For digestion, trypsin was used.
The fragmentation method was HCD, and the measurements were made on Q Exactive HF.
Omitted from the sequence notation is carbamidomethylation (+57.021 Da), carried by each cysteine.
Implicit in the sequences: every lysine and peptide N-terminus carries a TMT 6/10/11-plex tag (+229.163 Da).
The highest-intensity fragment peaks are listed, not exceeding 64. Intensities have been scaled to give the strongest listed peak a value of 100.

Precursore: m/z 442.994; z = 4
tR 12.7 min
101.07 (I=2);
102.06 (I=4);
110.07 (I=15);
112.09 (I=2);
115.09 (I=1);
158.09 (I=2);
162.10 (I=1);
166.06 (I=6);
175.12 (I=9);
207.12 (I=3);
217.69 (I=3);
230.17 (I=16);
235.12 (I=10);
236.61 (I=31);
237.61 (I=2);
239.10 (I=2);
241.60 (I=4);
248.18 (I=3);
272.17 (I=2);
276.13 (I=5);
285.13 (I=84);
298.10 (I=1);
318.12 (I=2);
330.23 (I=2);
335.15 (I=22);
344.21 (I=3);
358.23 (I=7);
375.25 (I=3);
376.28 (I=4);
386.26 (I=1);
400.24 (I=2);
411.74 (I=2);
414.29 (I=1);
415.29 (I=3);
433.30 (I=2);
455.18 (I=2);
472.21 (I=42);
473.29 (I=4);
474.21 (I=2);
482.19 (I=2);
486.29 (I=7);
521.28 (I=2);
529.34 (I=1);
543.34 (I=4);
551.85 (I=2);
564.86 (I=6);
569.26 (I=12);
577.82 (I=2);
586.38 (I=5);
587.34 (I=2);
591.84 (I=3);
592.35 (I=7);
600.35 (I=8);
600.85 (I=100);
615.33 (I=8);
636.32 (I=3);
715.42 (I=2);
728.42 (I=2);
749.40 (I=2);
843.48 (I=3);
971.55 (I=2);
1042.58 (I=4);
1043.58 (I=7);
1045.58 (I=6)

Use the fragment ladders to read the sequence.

For the precursor at m/z 442.994 in charge state 4+, the neutral mass is 1767.947 Da.

The y ions, taken from the C-terminus, build up from water plus a proton (19.018):
y1 175.12: +156.10 = R
y2 335.15: +160.03 = C(+57.02)
y3 472.21: +137.06 = H
y4 569.26: +97.05 = P
Between the last y ion and the whole peptide (MH+): 1199.69 = an unassigned stretch

b ions: N-terminus first, starting mass one proton (1.007):
b1 358.23: +357.22 = Q with the terminal +229.16
b2 486.29: +128.06 = Q
b3 615.33: +129.04 = E
b4 728.42: +113.09 = L/I

The complement of y 569.26 lies 472.28 from b 728.42: a mass that would fit D + K(+229.16)

Reading, N- to C-terminus: QQEL[472.28]PHCR (unresolved stretches are given as masses). Mass does not tell L from I, so L stands for either.

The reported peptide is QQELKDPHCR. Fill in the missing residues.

The gap of 472.28 is K[TMT6plex]D, calculated 472.285.
Peptide mass: 1767.946 Da (calculated).

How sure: 99%
Peaks accounted for: {"imm Q": 101.07, "imm E": 102.06, "imm H": 110.07, "imm R-NH3": 112.09, "y1-NH3": 158.09, "y1": 175.12, "internal-PH-CO": 207.12, "tag ion": 230.17, "internal-PH": 235.12, "y3 2+": 236.61, "y4 2+": 285.13, "internal-HC": 298.10, "y2-NH3": 318.12, "a1": 330.23, "y2": 335.15, "b1": 358.23, "y3-NH3": 455.18, "y3": 472.21, "internal-KD": 473.29, "b2": 486.29, "y6 2+": 521.28, "b5 2+": 543.34, "y4": 569.26, "y7 2+": 577.82, "b6-H2O 2+": 591.84, "b6-NH3 2+": 592.35, "b6 2+": 600.85, "b3": 615.33, "internal-ELKD": 715.42, "b4": 728.42}